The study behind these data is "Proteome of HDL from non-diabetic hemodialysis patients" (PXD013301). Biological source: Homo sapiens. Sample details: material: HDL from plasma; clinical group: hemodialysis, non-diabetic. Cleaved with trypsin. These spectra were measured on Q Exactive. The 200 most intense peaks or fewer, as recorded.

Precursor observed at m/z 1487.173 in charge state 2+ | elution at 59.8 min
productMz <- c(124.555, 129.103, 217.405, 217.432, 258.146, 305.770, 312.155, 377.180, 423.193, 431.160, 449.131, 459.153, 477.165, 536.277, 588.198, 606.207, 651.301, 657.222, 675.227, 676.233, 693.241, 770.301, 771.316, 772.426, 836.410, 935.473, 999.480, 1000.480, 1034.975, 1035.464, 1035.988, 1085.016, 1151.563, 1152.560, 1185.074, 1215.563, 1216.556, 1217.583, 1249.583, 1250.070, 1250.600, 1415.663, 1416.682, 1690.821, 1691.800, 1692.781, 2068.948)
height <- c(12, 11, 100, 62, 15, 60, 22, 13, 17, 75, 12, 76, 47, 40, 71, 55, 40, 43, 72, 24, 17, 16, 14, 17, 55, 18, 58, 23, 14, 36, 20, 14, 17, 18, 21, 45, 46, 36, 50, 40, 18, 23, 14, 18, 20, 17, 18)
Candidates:
1. EPC(+47.98)VESLVSQYFQTVTDYGKDLM(+15.99)EK 85%
Calculated monoisotopic mass: 2972.3307 Da; Cleavages seen: 12 of 24; Species: Homo sapiens; Neutral mass: 2972.331 Da; Order taken from the database: E1-V4, L7-V8, S9-Y11, F12-Q13, T14-V15, T16-D17, G19-K20, M23-K25
Peaks accounted for: y1-H2O = 129.103, y2-H2O = 258.146, internal-FQT = 377.180, y3 = 423.193, b4-H2O = 459.153, b4 = 477.165, y4 = 536.277, b5-H2O = 588.198, b5 = 606.207, y5 = 651.301, b6-H2O = 675.227, b6-H2O 13C = 676.233, b6 = 693.241, y7 = 836.410, y8 = 999.480, y8 13C = 1000.480, y17++ = 1034.975, y10-CH4SO = 1151.563, y10-CH4SO 13C = 1152.560, y10 = 1215.563, y10 13C = 1216.556, y12 = 1415.663, y14 = 1690.821, y17 = 2068.948